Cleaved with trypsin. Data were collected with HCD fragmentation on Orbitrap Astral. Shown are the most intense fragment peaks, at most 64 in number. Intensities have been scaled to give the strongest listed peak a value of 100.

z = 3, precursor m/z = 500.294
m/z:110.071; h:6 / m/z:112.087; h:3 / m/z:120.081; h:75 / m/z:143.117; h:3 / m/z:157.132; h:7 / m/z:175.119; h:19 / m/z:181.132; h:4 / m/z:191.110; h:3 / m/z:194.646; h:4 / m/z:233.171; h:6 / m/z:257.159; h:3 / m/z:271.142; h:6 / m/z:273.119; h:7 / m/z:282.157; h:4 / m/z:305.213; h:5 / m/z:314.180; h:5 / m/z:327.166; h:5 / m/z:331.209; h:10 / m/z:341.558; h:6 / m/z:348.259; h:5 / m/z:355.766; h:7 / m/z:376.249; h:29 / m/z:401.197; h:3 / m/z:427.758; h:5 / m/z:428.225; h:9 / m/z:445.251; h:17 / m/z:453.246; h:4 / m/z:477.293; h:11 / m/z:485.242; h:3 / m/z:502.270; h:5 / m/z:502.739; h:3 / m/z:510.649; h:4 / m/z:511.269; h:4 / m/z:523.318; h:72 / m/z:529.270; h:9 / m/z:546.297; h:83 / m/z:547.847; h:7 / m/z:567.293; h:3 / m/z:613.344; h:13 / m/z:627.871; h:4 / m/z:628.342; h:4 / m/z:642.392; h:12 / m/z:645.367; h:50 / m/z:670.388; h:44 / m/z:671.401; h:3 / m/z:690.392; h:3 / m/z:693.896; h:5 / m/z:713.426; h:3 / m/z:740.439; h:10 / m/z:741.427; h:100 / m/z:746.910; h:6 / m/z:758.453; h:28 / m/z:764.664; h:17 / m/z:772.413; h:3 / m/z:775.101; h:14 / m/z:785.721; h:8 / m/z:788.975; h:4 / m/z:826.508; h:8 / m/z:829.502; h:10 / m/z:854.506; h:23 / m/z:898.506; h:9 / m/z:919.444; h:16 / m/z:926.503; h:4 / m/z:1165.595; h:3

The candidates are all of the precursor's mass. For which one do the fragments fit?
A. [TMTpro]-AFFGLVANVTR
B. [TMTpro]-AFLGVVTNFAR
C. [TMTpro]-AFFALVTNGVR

C, peptide [TMTpro]-AFFALVTNGVR. b and y ions with a match: 5 for A, 3 for B and 12 for C.

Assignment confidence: confident, 99%
Peak identities: 175.119 [y1+], 331.209 [y3+], 445.251 [y4+], 546.297 [y5+], 645.367 [y6+], 758.453 [y7+], 829.502 [y8+], 376.249 [b1+], 523.318 [b2+], 670.388 [b3+], 741.427 [b4+], 854.506 [b5+], 257.159 [y2-NH3+], 314.180 [y3-NH3+], 428.225 [y4-NH3+], 529.270 [y5-NH3+], 628.342 [y6-NH3+], 740.439 [y7-H2O+], 348.259 [a1+], 642.392 [a3+], 713.426 [a4+], 271.142 [NGV internal], 273.119 [TNG internal], 112.087 [Imm-R-NH3], 120.081 [Imm-F], 305.213 [tag ion]